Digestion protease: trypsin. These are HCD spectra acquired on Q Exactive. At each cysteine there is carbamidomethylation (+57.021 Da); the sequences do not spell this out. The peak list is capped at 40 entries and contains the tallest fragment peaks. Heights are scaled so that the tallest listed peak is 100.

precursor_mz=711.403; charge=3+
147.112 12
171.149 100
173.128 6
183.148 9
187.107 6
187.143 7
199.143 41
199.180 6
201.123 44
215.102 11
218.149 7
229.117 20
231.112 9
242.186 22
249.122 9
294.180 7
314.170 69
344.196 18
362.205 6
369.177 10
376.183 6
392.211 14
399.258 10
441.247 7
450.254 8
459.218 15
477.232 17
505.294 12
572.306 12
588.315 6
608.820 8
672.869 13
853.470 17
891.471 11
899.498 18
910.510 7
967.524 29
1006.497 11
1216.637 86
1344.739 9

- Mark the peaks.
    147.112 y1 +K
  218.149 y2 +A
  392.211 y4 +SS
  505.294 y5 +L
  891.471 y9
  1006.497 y10 +D
  1216.637 y12 +PI
  608.820 y12^2
  1344.739 y13 +K
  672.869 y13^2
  853.470 y16^2 +FTL
  967.524 y18^2 +DI
  199.143 b2 +VV
  314.170 b3 +D
  201.123 y2-NH3
  171.149 a2
  187.107 int. VD-CO
  215.102 int. VD
  229.117 int. DI
  231.112 int. FT-H2O
  242.186 int. LK
  249.122 int. FT
  344.196 int. IFT-H2O
  362.205 int. IFT
  376.183 int. DIF
  477.232 int. DIFT

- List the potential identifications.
  VVDIFTLKPIDGDTILSSAK (99%)

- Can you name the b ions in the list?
  b2 and b3.

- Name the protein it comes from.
  Transketolase (TRIADDRAFT_37809, B3S0U4, Trichoplax adhaerens), residues 534 to 553.

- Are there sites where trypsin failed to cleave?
  No site was missed.

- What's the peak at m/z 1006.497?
  You are looking at y10 at m/z 1006.497, which corresponds to the last 10 residues (DGDTILSSAK), charge 1+.